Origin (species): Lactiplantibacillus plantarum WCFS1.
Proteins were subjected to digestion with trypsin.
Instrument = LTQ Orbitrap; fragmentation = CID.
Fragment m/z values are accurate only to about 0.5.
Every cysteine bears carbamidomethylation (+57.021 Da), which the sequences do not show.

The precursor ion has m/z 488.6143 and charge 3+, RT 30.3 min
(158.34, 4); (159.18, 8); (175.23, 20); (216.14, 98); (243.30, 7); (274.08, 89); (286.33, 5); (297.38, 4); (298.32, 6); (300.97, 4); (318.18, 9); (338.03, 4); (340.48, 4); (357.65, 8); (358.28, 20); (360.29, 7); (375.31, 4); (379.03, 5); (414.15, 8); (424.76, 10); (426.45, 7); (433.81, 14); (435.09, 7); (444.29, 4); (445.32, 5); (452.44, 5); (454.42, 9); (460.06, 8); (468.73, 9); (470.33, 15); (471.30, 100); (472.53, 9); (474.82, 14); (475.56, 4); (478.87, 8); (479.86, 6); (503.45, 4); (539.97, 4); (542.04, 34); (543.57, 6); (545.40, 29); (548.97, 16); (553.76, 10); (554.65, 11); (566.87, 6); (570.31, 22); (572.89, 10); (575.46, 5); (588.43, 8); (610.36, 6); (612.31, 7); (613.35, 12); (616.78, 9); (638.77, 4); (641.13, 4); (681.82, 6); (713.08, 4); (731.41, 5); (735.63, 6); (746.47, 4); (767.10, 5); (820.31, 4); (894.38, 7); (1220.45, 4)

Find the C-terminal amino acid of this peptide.
Lysine, i.e. K.

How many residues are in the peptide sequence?
Residues: 12.

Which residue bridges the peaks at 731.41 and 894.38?
Observed 162.97, residue mass 163.06, matched to tyrosine (Y).

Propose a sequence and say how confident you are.
  IKVFQDYVLPNK (prob. 98%)

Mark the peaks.
358.28	y3
471.30	y4
570.31	y5
424.76	y7++
731.41	b6
894.38	b7
454.42	y4-NH3
470.33	b4-H2O
588.43	a5
357.65	b6-H2O++ or b6-NH3++

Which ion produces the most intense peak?
The ion y4 gives the peak at m/z 471.30; it corresponds to the last 4 residues (LPNK), charge 1+.

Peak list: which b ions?
b6 and b7.

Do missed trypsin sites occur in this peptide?
Cleavage did not occur after K2; the total is 1.